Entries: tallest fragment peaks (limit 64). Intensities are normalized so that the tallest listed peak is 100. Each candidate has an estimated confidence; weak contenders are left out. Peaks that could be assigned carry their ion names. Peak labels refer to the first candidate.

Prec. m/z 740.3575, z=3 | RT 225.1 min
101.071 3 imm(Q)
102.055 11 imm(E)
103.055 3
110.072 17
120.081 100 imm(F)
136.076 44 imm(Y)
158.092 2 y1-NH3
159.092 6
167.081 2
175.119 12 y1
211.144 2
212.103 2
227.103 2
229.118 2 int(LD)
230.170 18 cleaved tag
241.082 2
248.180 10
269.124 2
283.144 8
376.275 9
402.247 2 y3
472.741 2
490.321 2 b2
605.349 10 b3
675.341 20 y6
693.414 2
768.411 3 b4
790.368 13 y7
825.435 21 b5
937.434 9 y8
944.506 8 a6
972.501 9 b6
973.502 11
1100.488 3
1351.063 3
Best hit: [TMT6plex]-FLDYGFFYFDGSEVQR (high, 99%)
Modified residues: a TMT 6/10/11-plex tag on the N-terminus
Formula: C104[13C]4H144N21[15N]O29
Error: -3.0 ppm
Species: Mus musculus
Observed mass: 2218.051 Da

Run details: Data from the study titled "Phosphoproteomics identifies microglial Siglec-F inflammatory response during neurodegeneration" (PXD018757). Species of origin: Mus musculus. Sample conditions: method: TMT labelled, phosphopeptide enrichment, LC-MS/MS. The proteins were cleaved with trypsin. The spectra were recorded with HCD fragmentation.